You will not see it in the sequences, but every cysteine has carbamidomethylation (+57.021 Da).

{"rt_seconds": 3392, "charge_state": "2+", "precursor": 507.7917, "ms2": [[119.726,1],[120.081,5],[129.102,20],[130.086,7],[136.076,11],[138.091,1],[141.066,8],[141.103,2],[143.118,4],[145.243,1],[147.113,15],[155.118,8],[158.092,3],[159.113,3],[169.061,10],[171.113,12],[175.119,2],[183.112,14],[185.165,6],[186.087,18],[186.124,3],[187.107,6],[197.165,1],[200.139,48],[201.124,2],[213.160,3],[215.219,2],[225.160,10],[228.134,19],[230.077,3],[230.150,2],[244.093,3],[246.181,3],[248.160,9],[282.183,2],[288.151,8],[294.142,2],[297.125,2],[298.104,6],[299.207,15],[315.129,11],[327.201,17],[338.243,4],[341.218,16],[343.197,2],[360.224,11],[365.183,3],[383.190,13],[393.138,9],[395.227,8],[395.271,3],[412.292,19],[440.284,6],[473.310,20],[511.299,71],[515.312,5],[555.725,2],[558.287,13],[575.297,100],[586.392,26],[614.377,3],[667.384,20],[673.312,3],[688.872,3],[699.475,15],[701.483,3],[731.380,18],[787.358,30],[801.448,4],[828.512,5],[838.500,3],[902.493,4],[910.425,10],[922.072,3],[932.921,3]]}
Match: LGLGVPGM[Oxidation]VR
Reliability: very likely, 95%
Molecular formula: C44H79N13O12S | Explained intensity: 40% | Backbone bonds with an ion: 5 of 9 | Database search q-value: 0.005
Fragment ions: 575.30 is y(5) | 511.30 is y(5)-CH4SO | 667.38 is y(7)-CH4SO | 228.13 is int. GLG | 412.29 is a(5) | 731.38 is y(7) | 327.20 is int. GLGV | 341.22 is b(4) | 171.11 is b(2) | 288.15 is y(5)^2 | 440.28 is b(5) | 143.12 is a(2) | 158.09 is y(1)-NH3 | 175.12 is y(1)

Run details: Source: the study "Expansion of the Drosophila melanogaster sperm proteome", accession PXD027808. Source species: Drosophila melanogaster. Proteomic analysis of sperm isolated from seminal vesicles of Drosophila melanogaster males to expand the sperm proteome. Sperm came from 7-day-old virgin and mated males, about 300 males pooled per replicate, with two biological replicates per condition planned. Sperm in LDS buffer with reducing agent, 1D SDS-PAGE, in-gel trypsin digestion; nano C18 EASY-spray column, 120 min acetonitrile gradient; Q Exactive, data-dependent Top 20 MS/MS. Proteins were subjected to digestion with trypsin. The mass spectrometer was Q Exactive.